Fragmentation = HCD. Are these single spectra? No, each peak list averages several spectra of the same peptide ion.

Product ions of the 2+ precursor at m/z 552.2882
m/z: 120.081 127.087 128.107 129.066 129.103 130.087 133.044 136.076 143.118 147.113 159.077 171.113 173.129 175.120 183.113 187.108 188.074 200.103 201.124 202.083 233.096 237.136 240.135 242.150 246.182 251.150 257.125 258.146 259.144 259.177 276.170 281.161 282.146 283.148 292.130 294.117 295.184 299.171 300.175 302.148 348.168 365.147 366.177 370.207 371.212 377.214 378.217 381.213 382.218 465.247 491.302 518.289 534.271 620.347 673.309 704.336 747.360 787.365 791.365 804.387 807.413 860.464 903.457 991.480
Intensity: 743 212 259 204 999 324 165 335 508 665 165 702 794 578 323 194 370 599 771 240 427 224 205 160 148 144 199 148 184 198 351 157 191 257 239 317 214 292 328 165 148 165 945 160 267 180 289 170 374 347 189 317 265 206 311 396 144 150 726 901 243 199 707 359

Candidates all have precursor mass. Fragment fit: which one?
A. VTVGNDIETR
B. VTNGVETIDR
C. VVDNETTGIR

A, which is VTVGNDIETR. Count of matched b and y ions: 6 for A, 3 for B and 1 for C.

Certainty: near certain, 99%
Assignments: 175.12 y1; 276.17 y2; 747.36 y6; 804.39 y7; 903.46 y8; 201.12 b2; 259.14 y2-NH3; 787.37 y7-NH3; 183.11 b2-H2O; 173.13 a2; 240.14 internal TVG-H2O; 258.15 internal TVG